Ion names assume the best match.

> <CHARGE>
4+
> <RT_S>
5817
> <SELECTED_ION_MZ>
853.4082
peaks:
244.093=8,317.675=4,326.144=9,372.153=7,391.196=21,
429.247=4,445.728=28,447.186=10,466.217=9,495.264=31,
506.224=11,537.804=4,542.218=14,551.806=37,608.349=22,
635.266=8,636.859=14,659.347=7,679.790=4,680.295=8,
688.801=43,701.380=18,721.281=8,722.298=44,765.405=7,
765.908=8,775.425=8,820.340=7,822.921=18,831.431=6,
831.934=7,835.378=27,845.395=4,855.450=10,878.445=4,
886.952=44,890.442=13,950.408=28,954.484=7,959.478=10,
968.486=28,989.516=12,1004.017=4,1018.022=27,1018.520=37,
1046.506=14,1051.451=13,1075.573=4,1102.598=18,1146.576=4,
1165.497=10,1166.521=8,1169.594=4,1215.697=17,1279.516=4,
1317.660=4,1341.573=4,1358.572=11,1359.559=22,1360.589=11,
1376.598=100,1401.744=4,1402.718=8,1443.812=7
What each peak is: {"y3 +SER": 391.196, "y4 +D": 506.224, "y5 +E": 635.266, "y6 +S": 722.298, "y7 +L": 835.378, "y8 +D": 950.408, "y9 +T": 1051.451, "y10 +N": 1165.497, "y12 +PN": 1376.598, "y12^2+": 688.801, "b4": 466.217, "b7 +PVI": 775.425, "b8 +D": 890.442, "b8^2+": 445.728, "b9 +V": 989.516, "b9^2+": 495.264, "b10 +L": 1102.598, "b10^2+": 551.806, "b11 +L": 1215.697, "b11^2+": 608.349, "b12^2+ +G": 636.859, "b13 +E": 1401.744, "b13^2+": 701.380, "b14^2+ +Q": 765.405, "b15^2+ +D": 822.921, "b16^2+ +Q": 886.952, "b17^2+ +Y": 968.486, "b18^2+ +V": 1018.022, "y12-18": 1358.572, "y12-17": 1359.559, "y12-18^2+": 679.790, "y12-17^2+": 680.295, "b16-17^2+": 878.445, "b17-18^2+": 959.478, "int(QD)": 244.093, "int(PNN)": 326.144, "int(QDQ)": 372.153, "int(PNNTD)": 542.218, "b14^2+ iso1": 765.908, "b18^2+ iso1": 1018.520}
Candidates, best first:
1) N[Deamidated]GRHPVIDVLLGEQDQYVPNNTDLSEDSER	99%
Modified residues: deamidation on N1
Molecular formula: C143H224N42O55
Error: +0.4 ppm
Matched intensity: 84%
Backbone bonds with an ion: 21 of 29
Observed mass: 3409.604 Da
Residues whose order the peaks leave open: N1-H4, P5-I7, P19-N20, S28-R30

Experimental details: The biological source of the sample is Homo sapiens. The digestion used trypsin. The fragments were produced by HCD.